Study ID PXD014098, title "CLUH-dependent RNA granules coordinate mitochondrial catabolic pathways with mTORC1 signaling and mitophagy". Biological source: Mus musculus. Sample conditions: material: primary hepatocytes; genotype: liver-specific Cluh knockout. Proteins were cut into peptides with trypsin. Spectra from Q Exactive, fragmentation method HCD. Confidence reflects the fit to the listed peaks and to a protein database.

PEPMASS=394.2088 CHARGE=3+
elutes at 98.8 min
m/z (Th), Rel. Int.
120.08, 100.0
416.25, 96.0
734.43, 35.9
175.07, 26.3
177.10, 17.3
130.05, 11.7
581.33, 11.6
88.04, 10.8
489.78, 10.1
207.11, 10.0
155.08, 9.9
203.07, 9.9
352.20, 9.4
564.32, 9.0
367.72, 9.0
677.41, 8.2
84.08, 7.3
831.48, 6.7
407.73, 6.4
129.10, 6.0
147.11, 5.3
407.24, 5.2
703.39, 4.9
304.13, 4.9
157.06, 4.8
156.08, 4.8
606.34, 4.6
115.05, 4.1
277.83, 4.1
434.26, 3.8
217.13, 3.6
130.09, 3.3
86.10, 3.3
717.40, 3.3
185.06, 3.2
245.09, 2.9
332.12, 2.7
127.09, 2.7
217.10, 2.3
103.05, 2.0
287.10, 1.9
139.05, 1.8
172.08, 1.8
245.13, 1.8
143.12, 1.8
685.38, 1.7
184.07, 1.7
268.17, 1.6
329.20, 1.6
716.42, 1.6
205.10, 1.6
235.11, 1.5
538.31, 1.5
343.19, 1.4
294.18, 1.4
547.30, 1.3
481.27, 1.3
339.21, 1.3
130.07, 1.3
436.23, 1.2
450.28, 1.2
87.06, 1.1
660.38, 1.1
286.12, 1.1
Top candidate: DSFPGLNRFK (confident)
Formula: C54H81N15O15
Theoretical neutral mass: 1179.6037 Da
Matched intensity: 79%
Bond coverage: 8 of 9
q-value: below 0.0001
Protein match: Flavin-containing monooxygenase 3 (Fmo3, P97501)
Organism: Mus musculus
Measured neutral mass: 1179.605 Da
What each peak is: 84.08 = immonium K-NH3; 86.10 = immonium L/I; 87.06 = immonium N; 88.04 = a(1); 120.08 = immonium F; 127.09 = internal PG-CO; 129.10 = y(1)-H2O; 130.09 = y(1)-NH3; 147.11 = y(1); 155.08 = internal PG; 175.07 = a(2); 185.06 = b(2)-H2O; 203.07 = b(2); 207.11 = internal SF-CO; 217.10 = internal SF-H2O; 217.13 = y(3)-NH3^2; 235.11 = internal SF; 245.13 = internal FP; 268.17 = internal PGL; 277.83 = y(7)^3; 294.18 = y(2); 332.12 = b(3)-H2O; 339.21 = y(5)^2; 367.72 = y(6)^2; 407.73 = y(7)-NH3^2; 416.25 = y(7)^2; 450.28 = y(3); 481.27 = y(8)-NH3^2; 489.78 = y(8)^2; 538.31 = internal PGLNR; 547.30 = y(4)-NH3; 564.32 = y(4); 660.38 = y(5)-NH3; 677.41 = y(5); 685.38 = internal PGLNRF; 717.40 = y(6)-NH3; 734.43 = y(6); 831.48 = y(7)